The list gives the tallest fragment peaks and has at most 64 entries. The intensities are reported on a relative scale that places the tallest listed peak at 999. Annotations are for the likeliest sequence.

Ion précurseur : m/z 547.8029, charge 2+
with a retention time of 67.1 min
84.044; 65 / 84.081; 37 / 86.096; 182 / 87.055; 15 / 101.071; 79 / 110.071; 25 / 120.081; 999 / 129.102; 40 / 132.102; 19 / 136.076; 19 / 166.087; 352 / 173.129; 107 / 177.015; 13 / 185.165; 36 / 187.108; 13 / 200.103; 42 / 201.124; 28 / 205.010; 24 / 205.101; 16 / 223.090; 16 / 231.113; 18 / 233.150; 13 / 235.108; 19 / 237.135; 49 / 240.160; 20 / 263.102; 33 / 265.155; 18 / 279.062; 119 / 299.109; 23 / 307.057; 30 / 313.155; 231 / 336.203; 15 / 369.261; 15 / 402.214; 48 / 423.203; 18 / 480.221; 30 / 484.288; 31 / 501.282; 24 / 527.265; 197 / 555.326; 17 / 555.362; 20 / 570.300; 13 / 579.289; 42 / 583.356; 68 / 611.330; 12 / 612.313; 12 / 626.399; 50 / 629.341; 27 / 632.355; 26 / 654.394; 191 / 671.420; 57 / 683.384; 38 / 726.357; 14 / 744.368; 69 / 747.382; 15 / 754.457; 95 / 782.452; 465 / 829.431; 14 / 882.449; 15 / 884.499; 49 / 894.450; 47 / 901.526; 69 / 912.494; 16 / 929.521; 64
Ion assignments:
166.09 → y1
313.16 → y2
882.45 → y7
369.26 → b3
484.29 → b4
583.36 → b5
654.39 → b6
782.45 → b7
929.52 → b8
423.20 → y3-H2O
912.49 → b8-NH3
185.17 → a2
555.36 → a5
626.40 → a6
754.46 → a7
901.53 → a8
200.10 → int(AQ)
84.04 → Imm-Q-NH3
86.10 → Imm-L/I
101.07 → Imm-Q
120.08 → Imm-F
Top candidate: VIRDVAQFF (prob. 99%)
Theoretical neutral mass: 1093.5920 Da
Explained intensity: 68%
From protein: Regulator of telomere elongation helicase 1 (RTEL1, Q9NZ71)
Position in protein: 741-749
Organism: Homo sapiens
Residues whose order the peaks leave open: V1-I2

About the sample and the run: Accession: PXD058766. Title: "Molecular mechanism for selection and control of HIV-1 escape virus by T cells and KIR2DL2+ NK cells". Organisms in this study: Homo sapiens and Human immunodeficiency virus 1. Digestion enzyme: none used. Instrument = Q Exactive HF.